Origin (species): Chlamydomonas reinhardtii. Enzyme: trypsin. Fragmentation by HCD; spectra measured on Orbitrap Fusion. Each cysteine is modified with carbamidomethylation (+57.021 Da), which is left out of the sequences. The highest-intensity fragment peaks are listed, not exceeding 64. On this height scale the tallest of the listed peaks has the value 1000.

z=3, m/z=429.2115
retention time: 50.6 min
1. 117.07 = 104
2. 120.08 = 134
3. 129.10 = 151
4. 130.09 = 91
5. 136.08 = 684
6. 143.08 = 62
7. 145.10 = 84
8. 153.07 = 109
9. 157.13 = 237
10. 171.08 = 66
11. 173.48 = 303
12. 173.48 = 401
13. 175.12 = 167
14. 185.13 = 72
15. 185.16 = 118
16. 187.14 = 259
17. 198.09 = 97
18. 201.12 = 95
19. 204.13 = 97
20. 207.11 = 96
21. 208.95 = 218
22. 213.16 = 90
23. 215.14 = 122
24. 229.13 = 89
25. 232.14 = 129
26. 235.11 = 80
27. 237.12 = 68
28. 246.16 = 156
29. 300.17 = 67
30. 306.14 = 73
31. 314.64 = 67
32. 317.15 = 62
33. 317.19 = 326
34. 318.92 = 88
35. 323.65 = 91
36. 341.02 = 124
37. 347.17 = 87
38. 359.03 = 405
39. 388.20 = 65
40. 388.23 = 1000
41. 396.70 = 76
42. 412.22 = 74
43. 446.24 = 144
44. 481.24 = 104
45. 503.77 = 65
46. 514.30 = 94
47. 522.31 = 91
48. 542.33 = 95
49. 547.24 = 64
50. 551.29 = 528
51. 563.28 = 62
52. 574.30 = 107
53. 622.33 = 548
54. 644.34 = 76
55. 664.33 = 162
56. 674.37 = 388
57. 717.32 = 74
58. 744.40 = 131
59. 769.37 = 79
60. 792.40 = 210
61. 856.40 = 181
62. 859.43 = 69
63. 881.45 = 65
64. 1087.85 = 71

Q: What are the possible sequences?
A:
1) GSATLSM(ox)AYAAAR - almost certain, 99%

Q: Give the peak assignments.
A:
a2: 117.07
imm(Y): 136.08
internal AA: 143.08
y1: 175.12
internal TL-28: 187.14
b3-18: 198.09
internal LS: 201.12
internal AY-28: 207.11
internal TL: 215.14
y2-17: 229.13
internal AY: 235.11
y2: 246.16
y3-17: 300.17
internal AYA: 306.14
b4: 317.15
y3: 317.19
y4: 388.23
b5-18: 412.22
y5: 551.29
y6: 622.33
b8-18: 717.32
y7: 769.37
y8-64: 792.40
y8: 856.40

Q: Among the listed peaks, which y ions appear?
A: y1, y2, y3, y4, y5, y6, y7 and y8.